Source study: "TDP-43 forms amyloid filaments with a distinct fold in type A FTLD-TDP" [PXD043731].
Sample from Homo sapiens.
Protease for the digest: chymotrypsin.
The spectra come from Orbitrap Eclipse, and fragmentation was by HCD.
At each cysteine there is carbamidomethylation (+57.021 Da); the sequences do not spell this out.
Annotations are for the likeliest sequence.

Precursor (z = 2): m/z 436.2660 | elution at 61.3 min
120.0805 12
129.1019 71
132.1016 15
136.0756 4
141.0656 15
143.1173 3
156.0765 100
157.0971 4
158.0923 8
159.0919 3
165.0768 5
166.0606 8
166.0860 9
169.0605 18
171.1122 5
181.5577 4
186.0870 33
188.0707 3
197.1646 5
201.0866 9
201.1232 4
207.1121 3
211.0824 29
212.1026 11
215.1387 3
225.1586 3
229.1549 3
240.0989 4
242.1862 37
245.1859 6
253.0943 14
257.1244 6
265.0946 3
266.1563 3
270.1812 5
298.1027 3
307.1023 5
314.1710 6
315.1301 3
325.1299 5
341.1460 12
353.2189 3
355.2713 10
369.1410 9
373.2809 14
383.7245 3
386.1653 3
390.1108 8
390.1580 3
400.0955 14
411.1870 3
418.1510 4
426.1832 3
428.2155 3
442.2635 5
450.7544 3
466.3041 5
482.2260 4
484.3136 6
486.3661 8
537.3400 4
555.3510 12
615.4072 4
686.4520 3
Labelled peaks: y1 +L = 132.1016, y2 +I = 245.1859, y3 +K = 373.2809, y4 +L = 486.3661, y5 +E = 615.4072, b2 +AN = 186.0870, b3 +A = 257.1244, b4 +E = 386.1653, y3-18 = 355.2713, b2-17 = 169.0605, b3-17 = 240.0989, b4-17 = 369.1410, b5-17 = 482.2260, a2 = 158.0923, internal-AEL = 314.1710, internal-NAE = 315.1301, internal-NAEL = 428.2155, internal-AELK = 442.2635, internal-ELKI = 484.3136
Best candidate: ANAELKIL [secure, 99%]
Modifications: none | Precursor error: -0.0 ppm | Intensity explained: 26% | Source protein: Contactin-1 (CNTN1, Q12860) | Order taken from the database: A1-N2